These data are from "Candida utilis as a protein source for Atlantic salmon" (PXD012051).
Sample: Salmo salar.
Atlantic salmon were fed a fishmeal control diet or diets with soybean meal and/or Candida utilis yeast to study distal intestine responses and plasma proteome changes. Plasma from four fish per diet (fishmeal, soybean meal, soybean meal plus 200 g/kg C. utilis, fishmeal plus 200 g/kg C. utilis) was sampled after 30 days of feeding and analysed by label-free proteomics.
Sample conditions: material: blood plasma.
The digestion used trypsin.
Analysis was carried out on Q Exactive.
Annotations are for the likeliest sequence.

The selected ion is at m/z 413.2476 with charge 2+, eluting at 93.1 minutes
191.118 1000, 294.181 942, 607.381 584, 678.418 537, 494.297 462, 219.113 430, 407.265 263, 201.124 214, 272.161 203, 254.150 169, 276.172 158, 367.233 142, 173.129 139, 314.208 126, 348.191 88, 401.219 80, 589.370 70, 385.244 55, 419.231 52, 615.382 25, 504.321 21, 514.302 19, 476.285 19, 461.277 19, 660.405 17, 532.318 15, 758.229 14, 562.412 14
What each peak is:
y2+ +FK: 294.18
y3+ +L: 407.27
y4+ +S: 494.30
y5+ +L: 607.38
y6+ +A: 678.42
b2+ +FA: 219.11
b4+ +LS: 419.23
b5+ +L: 532.32
y2-H2O+: 276.17
y4-H2O+: 476.29
y5-H2O+: 589.37
y6-H2O+: 660.41
b4-H2O+: 401.22
b5-H2O+: 514.30
a2+: 191.12
a5+: 504.32
int. LS-CO: 173.13
int. LS: 201.12
int. ALS-H2O: 254.15
int. ALS: 272.16
int. LSL: 314.21
int. SLF: 348.19
int. ALSL: 385.24
int. LSLF: 461.28
Likeliest peptide: FALSLFK
Estimated probability: 99%
Chemical formula: C42H64N8O9; Monoisotopic mass: 824.4796 Da; Precursor mass error: +1.2 ppm; Explained intensity: 97%; Neutral mass: 824.481 Da; Order not shown by the fragments: F6-K7